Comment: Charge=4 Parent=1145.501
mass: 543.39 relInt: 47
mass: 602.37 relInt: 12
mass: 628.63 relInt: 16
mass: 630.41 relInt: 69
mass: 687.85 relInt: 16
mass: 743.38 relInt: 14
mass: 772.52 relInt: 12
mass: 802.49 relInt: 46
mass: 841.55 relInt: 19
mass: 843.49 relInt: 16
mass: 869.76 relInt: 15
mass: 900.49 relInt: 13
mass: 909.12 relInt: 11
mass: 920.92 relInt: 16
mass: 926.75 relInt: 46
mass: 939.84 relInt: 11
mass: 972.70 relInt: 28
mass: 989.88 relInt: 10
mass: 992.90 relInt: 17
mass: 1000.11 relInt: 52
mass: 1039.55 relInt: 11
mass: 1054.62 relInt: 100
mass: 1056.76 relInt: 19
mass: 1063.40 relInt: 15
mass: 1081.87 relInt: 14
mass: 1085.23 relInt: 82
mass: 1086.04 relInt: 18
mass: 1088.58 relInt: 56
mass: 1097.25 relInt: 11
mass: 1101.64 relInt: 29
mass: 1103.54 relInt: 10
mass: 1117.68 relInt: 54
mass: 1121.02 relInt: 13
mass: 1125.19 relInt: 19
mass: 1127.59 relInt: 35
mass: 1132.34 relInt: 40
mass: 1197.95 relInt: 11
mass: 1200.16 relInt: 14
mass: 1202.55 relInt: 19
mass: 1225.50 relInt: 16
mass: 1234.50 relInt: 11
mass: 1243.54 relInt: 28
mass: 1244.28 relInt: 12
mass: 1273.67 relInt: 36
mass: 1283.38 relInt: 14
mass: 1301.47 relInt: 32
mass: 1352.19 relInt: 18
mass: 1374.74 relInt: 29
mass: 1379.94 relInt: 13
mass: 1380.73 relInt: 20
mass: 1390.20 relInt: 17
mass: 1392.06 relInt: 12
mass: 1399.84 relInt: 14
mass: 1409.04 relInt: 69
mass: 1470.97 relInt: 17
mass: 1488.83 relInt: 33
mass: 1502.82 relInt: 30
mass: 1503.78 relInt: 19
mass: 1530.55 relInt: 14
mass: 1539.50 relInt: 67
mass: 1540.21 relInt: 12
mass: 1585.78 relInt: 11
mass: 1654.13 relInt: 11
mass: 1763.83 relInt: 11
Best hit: [TMT6plex]-QGIEDAEETATQTC[Carbamidomethyl]GGTDSTEGLFNM[Oxidation]DEDEETEHETK[TMT6plex] (confidence 99%)
Chemical formula: C179[13C]8H290N46[15N]2O81S2
Protein match: RNA polymerase I-specific transcription initiation factor RRN3 (RRN3, Q9NYV6)
Location: 261-297
Organism: Homo sapiens
Order not shown by the fragments: Q1-D5, G15-T17, T20-E21, N25-E33, H34-K37
Peaks accounted for: y4 at 743.38; y13 2+ at 926.75; y14 2+ at 1000.11; y15 2+ at 1056.76; y16 2+ at 1085.23; y18 2+ at 1200.16; y19 2+ at 1243.54; y20 2+ at 1301.47; y23 2+ at 1409.04; y24 2+ at 1488.83; y24 3+ at 992.90; y25 2+ at 1539.50; y27 2+ at 1654.13; b5 at 772.52; b6 at 843.49; b7 at 972.70; b8 at 1101.64; b9 at 1202.55; b10 at 1273.67; b11 at 1374.74; b12 at 1502.82; b13 2+ at 802.49; b14 at 1763.83; y23-H2O 2+ at 1399.84; b13-H2O at 1585.78; b22 2+ or y19-H2O 2+ at 1234.50; b12 isotope at 1503.78

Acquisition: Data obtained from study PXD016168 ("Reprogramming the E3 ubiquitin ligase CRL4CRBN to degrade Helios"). The material is from Homo sapiens. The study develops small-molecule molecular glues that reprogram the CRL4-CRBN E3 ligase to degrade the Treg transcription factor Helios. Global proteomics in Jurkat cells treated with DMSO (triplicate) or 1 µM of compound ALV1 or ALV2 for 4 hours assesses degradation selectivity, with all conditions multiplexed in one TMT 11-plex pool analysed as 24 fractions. Conditions of this sample: run type: fraction series; strain: Jurkat; material: cells; health: T-cell acute lymphoblastic leukemia cell line; time: 4 hours; tmt channels: vehicle (DMSO) x3, ALV1 1 µM, ALV2 1 µM; fraction: 13. The digestion used trypsin. Fragmentation: CID; instrument: Orbitrap Fusion Lumos. The fragment scans are low resolution (about ±0.5 m/z).